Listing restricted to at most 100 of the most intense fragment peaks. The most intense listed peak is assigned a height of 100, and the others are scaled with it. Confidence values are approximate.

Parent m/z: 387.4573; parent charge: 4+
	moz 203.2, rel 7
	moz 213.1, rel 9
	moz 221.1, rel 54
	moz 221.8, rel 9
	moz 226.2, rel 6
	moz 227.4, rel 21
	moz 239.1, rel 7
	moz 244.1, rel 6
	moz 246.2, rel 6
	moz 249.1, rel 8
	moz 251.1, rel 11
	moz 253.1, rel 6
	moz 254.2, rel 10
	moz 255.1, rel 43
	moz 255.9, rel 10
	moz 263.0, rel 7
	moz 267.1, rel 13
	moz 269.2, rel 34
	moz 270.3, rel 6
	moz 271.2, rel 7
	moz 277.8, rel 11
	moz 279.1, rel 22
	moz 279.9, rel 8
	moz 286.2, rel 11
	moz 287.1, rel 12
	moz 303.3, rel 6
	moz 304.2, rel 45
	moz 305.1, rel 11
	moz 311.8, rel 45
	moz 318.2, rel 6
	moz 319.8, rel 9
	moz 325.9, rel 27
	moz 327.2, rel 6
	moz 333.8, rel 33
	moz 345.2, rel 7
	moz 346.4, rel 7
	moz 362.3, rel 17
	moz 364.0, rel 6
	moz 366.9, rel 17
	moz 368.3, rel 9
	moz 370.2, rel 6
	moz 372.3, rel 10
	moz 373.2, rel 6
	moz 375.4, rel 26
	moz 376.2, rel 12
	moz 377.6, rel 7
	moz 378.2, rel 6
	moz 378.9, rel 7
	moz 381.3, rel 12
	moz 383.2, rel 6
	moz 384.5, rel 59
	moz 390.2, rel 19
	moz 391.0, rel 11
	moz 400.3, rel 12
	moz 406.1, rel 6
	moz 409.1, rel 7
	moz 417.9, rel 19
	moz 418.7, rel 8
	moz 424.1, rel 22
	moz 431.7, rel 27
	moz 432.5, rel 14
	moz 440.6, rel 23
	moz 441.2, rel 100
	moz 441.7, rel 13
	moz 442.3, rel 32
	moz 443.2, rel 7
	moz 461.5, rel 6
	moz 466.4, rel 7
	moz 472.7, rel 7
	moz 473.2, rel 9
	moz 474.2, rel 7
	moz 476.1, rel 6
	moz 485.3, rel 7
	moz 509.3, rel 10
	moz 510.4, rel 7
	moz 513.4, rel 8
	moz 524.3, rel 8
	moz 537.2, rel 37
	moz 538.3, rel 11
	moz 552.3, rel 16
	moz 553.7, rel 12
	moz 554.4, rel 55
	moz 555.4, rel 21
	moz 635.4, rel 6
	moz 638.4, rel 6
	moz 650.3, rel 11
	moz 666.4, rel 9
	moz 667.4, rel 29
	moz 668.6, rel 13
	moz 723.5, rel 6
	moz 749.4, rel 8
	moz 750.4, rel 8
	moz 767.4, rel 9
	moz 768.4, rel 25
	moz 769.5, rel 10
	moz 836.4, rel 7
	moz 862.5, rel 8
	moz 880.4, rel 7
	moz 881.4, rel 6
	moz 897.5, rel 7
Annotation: 441.2: y3, 384.5: b3 or y6^2, 554.4: y4, 221.1: y3^2, 304.2: y2, 667.4: y5, 768.4: y6, 555.4: y4 13C, 390.2: b6^2, 668.6: y5 13C, 287.1: y2-17, 277.8: y4^2, 650.3: b5, 286.2: y2-18, 769.5: y6 13C, 513.4: b4, 897.5: y7
Suggested sequence: INREHETLIHER
Reliability: 99%
Alternatives: none
Modified residues: none
Explained intensity: 33%
Bonds covered: 7 of 11
Observed mass: 1545.800 Da
Stretches of unproven order: I1-E4, E11-R12

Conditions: Derived from Arabidopsis thaliana. Experimental condition: genotype: DCS6 overexpression (YFP tag); treatment: immunoprecipitation bait DCS6 (YFP tag). The sample was digested using trypsin. The instrument in this experiment was Orbitrap Fusion; ions were fragmented by HCD. MS2 resolution: low (0.5 m/z tolerance).